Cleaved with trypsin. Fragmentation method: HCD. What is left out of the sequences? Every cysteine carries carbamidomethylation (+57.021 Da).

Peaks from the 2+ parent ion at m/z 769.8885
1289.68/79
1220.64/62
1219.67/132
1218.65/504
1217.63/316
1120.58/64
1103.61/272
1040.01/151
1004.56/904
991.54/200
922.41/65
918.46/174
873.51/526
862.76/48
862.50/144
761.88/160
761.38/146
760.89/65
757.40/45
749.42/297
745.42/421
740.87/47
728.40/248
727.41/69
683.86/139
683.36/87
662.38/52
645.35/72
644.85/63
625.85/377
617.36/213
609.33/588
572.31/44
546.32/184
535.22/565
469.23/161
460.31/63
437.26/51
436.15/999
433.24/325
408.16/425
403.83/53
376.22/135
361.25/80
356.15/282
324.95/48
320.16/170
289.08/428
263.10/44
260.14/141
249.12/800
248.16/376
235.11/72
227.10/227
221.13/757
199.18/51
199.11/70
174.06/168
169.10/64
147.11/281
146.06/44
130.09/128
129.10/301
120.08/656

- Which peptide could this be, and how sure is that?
  [+42.0106]-MDFVMKQALGGATK
Confidence: near certain

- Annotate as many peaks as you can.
  imm F 120.08; y1-H2O 129.10; y1-NH3 130.09; a1 146.06; y1 147.11; b1 174.06; internal DF-CO 235.11; y2 248.16; internal MK 260.14; internal DF 263.10; b2 289.08; y4 376.22; a3 408.16; y5 433.24; b3 436.15; y9++ 437.26; b4 535.22; y6 546.32; y7 617.36; y12++ 625.85; y13++ 683.36; y13++ isotope 683.86; y8-H2O 727.41; y8-NH3 728.40; y8 745.42; prec-H2O++ 760.89; prec-NH3++ 761.38; prec-NH3++ isotope 761.88; y9 873.51; b7 922.41; y10 1004.56

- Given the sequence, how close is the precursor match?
  Using the theoretical m/z of 769.8889, one obtains an error of -0.5 ppm.

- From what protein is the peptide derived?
  Complexin-2 (CPLX2, Q6PUV4), residues 1 to 14.

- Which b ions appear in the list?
  b1, b2, b3, b4 and b7.